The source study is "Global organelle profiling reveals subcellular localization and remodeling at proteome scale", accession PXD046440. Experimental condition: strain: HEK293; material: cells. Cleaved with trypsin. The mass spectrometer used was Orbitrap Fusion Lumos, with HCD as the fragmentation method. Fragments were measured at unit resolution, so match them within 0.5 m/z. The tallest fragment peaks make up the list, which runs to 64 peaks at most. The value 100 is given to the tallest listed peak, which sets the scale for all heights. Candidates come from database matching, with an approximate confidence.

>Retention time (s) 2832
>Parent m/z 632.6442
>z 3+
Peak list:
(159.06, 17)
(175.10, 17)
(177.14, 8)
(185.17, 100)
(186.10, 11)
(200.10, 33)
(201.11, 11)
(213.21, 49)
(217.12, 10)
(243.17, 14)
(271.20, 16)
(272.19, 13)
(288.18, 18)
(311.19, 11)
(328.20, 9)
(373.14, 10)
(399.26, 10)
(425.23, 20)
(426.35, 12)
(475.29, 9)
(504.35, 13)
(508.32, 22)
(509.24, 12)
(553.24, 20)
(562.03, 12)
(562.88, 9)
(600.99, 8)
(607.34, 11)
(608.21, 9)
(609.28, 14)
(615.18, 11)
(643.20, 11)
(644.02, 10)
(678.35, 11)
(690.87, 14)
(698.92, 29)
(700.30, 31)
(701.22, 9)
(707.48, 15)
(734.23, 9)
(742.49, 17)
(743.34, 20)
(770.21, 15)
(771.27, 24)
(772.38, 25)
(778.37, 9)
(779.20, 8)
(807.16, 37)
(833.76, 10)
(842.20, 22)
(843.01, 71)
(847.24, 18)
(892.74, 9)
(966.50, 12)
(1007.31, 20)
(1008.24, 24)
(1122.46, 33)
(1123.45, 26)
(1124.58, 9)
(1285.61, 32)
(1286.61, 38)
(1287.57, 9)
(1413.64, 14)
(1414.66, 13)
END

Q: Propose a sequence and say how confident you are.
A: LVAGAAQYDC(+57.02)FFQHLR
Probability: 0.99

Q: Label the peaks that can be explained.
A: {"y1": 175.10, "a2": 185.17, "b2 or y3^2": 213.21, "y2": 288.18, "y3": 425.23, "y7^2": 504.35, "y4": 553.24, "y8^2 or y14^3": 562.03, "y9^2": 643.20, "y5": 700.30, "y5 isotope": 701.22, "y10^2": 707.48, "y12^2": 778.37, "y13^2": 807.16, "y7": 1007.31, "y8": 1122.46, "y8 isotope": 1123.45, "y9": 1285.61, "y10": 1413.64, "y10 isotope": 1414.66}

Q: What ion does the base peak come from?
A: That's a2 at m/z 185.17, in other words the first 2 residues (LV), charge 1+, minus CO.